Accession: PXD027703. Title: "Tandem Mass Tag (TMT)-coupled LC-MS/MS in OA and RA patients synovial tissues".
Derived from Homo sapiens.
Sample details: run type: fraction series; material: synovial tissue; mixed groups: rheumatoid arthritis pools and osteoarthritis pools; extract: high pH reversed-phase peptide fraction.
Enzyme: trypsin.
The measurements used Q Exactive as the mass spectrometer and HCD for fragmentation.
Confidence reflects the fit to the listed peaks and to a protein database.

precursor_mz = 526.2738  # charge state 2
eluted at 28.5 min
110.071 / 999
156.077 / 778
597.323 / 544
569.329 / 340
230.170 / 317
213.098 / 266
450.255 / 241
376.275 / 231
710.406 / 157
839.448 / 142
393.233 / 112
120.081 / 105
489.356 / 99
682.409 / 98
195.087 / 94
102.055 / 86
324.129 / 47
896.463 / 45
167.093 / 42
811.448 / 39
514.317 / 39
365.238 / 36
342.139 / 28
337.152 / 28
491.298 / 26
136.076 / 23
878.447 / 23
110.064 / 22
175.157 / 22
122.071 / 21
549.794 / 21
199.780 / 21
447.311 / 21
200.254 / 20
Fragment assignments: 156.077 -> y1+ | 213.098 -> y2+ | 342.139 -> y3+ | 393.233 -> b1+ | 450.255 -> b2+ | 597.323 -> b3+ | 710.406 -> b4+ | 839.448 -> b5+ | 896.463 -> b6+ | 195.087 -> y2-H2O+ | 324.129 -> y3-H2O+ | 365.238 -> a1+ | 569.329 -> a3+ | 682.409 -> a4+ | 102.055 -> Imm-E | 110.071 -> Imm-H | 120.081 -> Imm-F | 136.076 -> Imm-Y | 230.170 -> intact tag
Candidate sequences:
  [TMT6plex]-YGFIEGH | firm
Modified residues: a TMT 6/10/11-plex tag on the N-terminus
Formula: C47[13C]4H71N10[15N]O13
Matched intensity: 87%
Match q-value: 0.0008
From protein: CD44 antigen (CD44, P16070)
Protein positions: 79-85
Neutral mass: 1050.533 Da
Cleavage: one end was not made by the enzyme
Order not shown by the fragments: none